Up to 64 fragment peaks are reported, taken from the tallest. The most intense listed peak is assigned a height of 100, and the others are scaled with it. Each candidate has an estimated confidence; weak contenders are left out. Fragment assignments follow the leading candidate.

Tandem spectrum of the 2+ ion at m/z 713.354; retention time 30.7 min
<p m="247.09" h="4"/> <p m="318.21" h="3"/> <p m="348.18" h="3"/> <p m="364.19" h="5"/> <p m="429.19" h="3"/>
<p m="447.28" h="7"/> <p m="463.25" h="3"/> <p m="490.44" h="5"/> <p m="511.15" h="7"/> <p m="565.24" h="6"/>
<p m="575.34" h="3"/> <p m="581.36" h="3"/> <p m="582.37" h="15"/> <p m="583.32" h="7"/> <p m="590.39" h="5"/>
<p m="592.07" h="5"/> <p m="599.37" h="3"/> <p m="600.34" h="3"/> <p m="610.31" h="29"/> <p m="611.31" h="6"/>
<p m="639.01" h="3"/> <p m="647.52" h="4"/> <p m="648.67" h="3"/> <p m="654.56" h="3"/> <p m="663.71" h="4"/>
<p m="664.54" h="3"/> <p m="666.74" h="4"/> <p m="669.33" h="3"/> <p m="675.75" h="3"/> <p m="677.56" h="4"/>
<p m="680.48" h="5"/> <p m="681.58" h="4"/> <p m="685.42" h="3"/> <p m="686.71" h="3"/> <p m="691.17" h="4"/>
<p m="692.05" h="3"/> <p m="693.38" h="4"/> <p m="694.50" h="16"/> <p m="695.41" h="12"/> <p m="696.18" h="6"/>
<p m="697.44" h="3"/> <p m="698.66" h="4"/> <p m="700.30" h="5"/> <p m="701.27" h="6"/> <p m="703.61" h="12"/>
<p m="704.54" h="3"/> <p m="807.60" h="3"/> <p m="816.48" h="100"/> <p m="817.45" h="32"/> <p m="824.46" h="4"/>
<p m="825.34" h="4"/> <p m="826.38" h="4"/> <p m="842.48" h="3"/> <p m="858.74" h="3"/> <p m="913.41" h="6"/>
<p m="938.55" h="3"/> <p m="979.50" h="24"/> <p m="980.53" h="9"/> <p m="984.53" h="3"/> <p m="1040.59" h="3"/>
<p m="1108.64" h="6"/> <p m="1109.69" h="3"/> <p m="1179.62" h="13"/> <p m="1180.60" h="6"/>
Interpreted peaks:
575.34,y5+
816.48,y8+
979.50,y9+
1108.64,y10+
1179.62,y11+
247.09,b2+
318.21,b3+
447.28,b4+
610.31,b5+
938.55,b9+
429.19,b4-H2O+
582.37,a5+
611.31,b5+ isotope
817.45,y8+ isotope
980.53,y9+ isotope
1109.69,y10+ isotope
1180.60,y11+ isotope
Best match: VFAEYPGSSAQ[Deamidated]LR
Match confidence: very likely
Backbone bonds with an ion: 6 of 12
Organism: Homo sapiens
Observed mass: 1424.693 Da

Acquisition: Source species: Homo sapiens. Sample conditions: strain: HEK293T; material: cells; treatment: bait: MALAT1-targeting guide RNA; method: CARPID proximity labelling, LC-MS/MS. The digest was prepared with trypsin. Fragment m/z values are accurate only to about 0.5.